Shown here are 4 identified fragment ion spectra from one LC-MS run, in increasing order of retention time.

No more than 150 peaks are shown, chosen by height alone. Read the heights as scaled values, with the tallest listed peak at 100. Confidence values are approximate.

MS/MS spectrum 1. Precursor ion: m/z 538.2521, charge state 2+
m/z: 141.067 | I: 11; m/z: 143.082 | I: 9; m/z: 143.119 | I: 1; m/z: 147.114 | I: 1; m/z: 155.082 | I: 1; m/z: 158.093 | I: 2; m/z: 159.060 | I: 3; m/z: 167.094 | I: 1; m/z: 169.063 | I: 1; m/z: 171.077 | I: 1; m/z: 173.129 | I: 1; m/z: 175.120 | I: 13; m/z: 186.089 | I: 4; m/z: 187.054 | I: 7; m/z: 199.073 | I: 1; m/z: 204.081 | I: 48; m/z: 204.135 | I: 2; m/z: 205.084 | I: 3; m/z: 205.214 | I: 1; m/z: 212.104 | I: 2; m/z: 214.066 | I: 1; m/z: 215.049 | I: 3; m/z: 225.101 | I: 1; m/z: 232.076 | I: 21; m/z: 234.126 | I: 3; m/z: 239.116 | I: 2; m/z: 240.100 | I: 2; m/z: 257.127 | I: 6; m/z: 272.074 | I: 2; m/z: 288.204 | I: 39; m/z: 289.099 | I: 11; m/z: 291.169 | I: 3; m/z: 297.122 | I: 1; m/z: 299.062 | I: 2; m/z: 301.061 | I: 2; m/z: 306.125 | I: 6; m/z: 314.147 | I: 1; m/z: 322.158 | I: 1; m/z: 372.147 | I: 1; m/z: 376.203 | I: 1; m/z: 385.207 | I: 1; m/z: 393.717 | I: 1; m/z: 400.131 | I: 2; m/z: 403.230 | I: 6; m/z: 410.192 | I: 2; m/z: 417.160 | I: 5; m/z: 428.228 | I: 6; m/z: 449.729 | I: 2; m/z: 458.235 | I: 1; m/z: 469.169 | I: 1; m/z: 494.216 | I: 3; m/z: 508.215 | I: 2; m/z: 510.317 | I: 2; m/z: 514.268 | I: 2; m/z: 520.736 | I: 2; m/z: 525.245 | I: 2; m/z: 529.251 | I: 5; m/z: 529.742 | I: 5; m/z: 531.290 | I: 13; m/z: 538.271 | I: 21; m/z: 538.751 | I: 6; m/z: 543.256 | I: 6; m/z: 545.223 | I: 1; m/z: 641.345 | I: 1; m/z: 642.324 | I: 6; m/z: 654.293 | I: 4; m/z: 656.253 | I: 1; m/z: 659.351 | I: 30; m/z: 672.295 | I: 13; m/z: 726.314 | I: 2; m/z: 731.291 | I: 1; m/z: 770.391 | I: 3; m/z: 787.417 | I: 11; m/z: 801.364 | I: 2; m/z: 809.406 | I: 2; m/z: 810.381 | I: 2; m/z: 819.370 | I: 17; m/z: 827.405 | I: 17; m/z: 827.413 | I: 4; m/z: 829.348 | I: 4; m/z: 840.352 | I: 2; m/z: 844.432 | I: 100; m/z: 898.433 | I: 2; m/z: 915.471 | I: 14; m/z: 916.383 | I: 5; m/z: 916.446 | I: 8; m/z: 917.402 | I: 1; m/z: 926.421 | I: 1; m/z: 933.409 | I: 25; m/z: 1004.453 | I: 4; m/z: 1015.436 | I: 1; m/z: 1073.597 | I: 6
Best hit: C(+57.02)AGQQQDIR
Confidence: 0.99
Precursor mass error: +1.9 ppm
Protein: Properdin (CFP, P27918)
Location: 360-368
Protein's organism: Homo sapiens
Interpreted peaks:
175.12 → y1
288.20 → y2
403.23 → y3
531.29 → y4
659.35 → y5
787.42 → y6
844.43 → y7
915.47 → y8
458.24 → y8^2
232.08 → b2
289.10 → b3
417.16 → b4
545.22 → b5
158.09 → y1-17
514.27 → y4-17
641.35 → y5-18
642.32 → y5-17
770.39 → y6-17
385.21 → y6-18^2
827.41 → y7-17
449.73 → y8-17^2
214.07 → b2-18
400.13 → b4-17
656.25 → b6-17
204.08 → a2
529.25 → precursor-18^2
529.74 → precursor-17^2
186.09 → internal GQ
257.13 → internal QQ
314.15 → internal GQQ
205.08 → a2 iso1

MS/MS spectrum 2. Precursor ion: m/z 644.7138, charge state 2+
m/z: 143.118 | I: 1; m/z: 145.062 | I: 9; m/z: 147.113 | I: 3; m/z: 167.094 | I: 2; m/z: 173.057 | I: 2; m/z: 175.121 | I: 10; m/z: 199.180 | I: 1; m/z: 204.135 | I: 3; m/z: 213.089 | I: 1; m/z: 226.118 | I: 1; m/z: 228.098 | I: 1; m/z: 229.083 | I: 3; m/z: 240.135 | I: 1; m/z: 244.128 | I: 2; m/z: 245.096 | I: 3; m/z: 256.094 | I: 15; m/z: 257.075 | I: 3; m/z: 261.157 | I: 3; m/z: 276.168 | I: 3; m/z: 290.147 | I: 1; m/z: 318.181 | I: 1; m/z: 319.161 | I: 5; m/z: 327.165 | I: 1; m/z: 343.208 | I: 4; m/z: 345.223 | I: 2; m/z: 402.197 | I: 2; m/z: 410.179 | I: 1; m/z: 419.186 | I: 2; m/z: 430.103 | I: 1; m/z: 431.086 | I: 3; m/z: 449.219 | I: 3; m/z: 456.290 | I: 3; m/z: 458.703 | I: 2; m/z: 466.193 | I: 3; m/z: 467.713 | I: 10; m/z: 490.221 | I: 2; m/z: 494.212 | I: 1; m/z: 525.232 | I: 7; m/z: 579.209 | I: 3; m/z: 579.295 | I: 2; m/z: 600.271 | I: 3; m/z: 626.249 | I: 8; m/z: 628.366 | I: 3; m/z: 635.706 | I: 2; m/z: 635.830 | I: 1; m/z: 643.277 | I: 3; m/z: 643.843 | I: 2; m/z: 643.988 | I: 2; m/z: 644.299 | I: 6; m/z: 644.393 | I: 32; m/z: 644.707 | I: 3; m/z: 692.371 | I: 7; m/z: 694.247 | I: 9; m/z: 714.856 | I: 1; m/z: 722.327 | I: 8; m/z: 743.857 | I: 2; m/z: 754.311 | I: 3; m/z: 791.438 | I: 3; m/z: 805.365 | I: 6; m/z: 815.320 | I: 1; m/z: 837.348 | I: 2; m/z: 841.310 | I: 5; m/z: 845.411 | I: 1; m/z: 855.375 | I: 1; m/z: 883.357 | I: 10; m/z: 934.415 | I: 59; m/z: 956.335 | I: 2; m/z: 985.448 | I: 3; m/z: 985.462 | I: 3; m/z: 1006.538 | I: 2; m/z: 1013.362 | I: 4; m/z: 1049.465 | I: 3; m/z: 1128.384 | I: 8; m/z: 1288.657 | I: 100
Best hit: C(+57.02)DGDFDC(+57.02)EDR
Confidence: 0.90
Precursor mass error: -0.1 ppm
Protein: Basement membrane-specific heparan sulfate proteoglycan core protein (HSPG2, P98160)
Location: 344-353
Protein's organism: Homo sapiens
Interpreted peaks:
175.12 → y1
290.15 → y2
419.19 → y3
579.21 → y4
694.25 → y5
841.31 → y6
956.34 → y7
1013.36 → y8
1128.38 → y9
430.10 → b4-18
635.71 → precursor-18^2
644.71 → precursor^2

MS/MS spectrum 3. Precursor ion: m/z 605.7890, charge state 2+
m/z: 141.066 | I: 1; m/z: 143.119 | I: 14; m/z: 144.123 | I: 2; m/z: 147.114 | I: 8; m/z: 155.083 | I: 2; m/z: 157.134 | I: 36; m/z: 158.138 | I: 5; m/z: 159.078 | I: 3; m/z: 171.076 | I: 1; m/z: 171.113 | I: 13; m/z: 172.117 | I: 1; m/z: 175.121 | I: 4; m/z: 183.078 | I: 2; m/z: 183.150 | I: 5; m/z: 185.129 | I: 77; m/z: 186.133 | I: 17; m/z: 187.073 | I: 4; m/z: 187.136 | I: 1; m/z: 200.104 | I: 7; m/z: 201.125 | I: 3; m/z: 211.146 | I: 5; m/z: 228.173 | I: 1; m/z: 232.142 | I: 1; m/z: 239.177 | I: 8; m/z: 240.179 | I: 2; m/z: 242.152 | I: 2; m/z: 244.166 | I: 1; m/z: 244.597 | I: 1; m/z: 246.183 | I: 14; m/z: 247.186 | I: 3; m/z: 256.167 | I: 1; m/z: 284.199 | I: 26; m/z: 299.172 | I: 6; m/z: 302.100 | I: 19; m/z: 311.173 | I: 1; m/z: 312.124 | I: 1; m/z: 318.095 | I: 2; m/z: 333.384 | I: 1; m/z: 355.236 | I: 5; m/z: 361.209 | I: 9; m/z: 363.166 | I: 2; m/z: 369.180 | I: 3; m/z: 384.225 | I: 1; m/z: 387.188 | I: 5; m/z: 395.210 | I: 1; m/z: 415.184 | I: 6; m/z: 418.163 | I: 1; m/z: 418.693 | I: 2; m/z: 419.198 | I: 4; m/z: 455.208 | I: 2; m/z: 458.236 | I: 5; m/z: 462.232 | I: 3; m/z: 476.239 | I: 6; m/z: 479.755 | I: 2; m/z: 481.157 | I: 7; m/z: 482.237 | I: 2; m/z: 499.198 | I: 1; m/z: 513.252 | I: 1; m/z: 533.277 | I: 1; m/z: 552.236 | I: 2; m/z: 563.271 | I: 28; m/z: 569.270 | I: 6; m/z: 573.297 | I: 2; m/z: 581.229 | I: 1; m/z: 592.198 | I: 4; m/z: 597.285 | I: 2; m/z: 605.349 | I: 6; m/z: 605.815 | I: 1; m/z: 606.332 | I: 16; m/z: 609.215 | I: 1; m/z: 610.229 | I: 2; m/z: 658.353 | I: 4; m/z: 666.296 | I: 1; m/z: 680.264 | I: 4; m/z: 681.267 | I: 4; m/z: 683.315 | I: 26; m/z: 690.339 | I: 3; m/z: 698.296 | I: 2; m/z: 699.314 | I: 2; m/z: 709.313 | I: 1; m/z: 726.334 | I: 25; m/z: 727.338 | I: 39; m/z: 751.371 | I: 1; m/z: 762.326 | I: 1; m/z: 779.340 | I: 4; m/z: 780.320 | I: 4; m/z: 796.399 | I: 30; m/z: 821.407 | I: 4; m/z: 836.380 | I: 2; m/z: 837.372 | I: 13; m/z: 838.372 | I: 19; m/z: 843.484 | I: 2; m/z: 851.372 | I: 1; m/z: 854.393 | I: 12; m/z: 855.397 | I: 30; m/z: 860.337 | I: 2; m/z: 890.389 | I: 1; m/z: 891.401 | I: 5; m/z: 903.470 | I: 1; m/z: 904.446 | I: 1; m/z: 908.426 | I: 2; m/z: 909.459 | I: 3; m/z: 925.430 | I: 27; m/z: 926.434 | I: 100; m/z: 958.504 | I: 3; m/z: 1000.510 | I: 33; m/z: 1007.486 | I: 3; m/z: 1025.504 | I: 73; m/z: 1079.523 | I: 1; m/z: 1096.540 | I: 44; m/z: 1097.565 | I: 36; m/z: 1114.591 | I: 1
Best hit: ADDIINSSGYR
Confidence: 0.90
Precursor mass error: +0.7 ppm
Protein: Acyl-coenzyme A synthetase ACSM2B, mitochondrial (ACSM2B, Q68CK6)
Location: 462-472
Protein's organism: Homo sapiens
Interpreted peaks:
175.12 → y1
395.21 → y3
482.24 → y4
569.27 → y5
683.32 → y6
796.40 → y7
187.07 → b2
302.10 → b3
415.18 → b4
1007.49 → y9-17
855.40 → b9-18
159.08 → a2
387.19 → a4
597.29 → precursor-17^2

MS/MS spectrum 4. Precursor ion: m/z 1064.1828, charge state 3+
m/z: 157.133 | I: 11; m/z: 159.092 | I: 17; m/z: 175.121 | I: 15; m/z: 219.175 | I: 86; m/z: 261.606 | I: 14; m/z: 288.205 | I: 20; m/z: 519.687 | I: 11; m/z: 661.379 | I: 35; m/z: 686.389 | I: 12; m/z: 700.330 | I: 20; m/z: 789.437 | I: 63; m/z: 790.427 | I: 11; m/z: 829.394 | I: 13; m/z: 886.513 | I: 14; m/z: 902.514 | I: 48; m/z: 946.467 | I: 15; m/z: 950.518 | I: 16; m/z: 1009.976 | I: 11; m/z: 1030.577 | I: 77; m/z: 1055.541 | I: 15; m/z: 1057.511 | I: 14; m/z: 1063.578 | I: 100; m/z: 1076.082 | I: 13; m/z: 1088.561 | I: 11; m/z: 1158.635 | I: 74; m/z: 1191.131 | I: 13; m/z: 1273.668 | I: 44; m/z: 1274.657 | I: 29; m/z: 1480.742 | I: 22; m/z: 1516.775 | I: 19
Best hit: ELDGWVFVELDVGSEGNADGAQIQEMLLR
Confidence: 0.90
Precursor mass error: -0.7 ppm
Protein: Basement membrane-specific heparan sulfate proteoglycan core protein (HSPG2, P98160)
Location: 139-167
Protein's organism: Homo sapiens
Interpreted peaks:
175.12 → y1
288.21 → y2
661.38 → y5
789.44 → y6
902.51 → y7
1030.58 → y8
1158.64 → y10
1273.67 → y11
700.33 → b6
946.47 → b8
829.39 → b7-18
1057.51 → b9-18
159.09 → immonium W

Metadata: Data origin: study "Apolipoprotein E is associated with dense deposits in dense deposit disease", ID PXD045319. The sample was sourced from Homo sapiens. Sample conditions: material: laser-microdissected glomeruli (FFPE kidney biopsy); clinical group: dense deposit disease. The digestion used trypsin.